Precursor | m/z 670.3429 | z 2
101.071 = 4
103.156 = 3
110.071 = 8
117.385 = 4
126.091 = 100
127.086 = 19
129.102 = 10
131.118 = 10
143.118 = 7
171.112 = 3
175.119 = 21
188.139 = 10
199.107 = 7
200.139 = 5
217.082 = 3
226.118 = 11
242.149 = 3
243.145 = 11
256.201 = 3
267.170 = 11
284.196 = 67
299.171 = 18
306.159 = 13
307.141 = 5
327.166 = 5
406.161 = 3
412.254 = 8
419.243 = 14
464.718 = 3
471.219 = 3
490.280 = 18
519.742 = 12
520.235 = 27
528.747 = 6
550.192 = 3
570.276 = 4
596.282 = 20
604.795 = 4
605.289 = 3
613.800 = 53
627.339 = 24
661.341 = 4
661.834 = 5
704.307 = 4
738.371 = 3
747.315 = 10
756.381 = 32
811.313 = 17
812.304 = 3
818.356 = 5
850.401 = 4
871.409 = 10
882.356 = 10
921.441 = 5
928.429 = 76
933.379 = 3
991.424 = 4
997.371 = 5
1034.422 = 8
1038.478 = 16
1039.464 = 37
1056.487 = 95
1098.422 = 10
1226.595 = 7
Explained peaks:
m/z 175.119: y_1
m/z 306.159: y_2
m/z 419.243: y_3
m/z 490.280: y_4
m/z 627.339: y_5
m/z 756.381: y_6
m/z 871.409: y_7
m/z 928.429: y_8
m/z 464.718: y_8++
m/z 1056.487: y_9
m/z 528.747: y_9++
m/z 1226.595: y_10
m/z 613.800: y_10++
m/z 284.196: b_2
m/z 412.254: b_3
m/z 850.401: b_7
m/z 921.441: b_8
m/z 738.371: y_6-H2O
m/z 1038.478: y_9-H2O
m/z 1039.464: y_9-NH3
m/z 519.742: y_9-H2O++
m/z 520.235: y_9-NH3++
m/z 604.795: y_10-H2O++
m/z 605.289: y_10-NH3++
m/z 267.170: b_2-NH3
m/z 256.201: a_2
m/z 661.341: parent-H2O++
m/z 661.834: parent-NH3++
m/z 299.171: internal K(ac)Q
m/z 471.219: internal K(ac)QGD
m/z 101.071: imm. Q
m/z 110.071: imm. H
m/z 126.091: imm. K(ac)-NH3
m/z 143.118: imm. K(ac)
Match: IK(ac)QGDEHALMR - 0.99
Mods: acetylation on K2 | Theoretical neutral mass: 1338.6714 Da | Intensity explained: 77% | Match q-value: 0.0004 | Species: Streptomyces coelicolor | Residues whose order the peaks leave open: none

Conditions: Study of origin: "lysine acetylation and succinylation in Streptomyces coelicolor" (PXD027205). Species of origin: Streptomyces coelicolor. The study maps lysine acetylation and succinylation in Streptomyces coelicolor and tests how deleting the sirtuin-type deacylases CobB1 and CobB2 changes them. Wild type was profiled for the acetylome, and wild type, ∆SccobB1 and ∆SccobB2 were quantified in three biological replicates after antibody enrichment of acetylated or succinylated peptides. Experimental condition: strain: M145; material: mycelium cells; medium: TSB with 50 mM glucose; time: log phase, 2 days. The proteins had been digested by trypsin. Acquired on Q Exactive HF-X with HCD.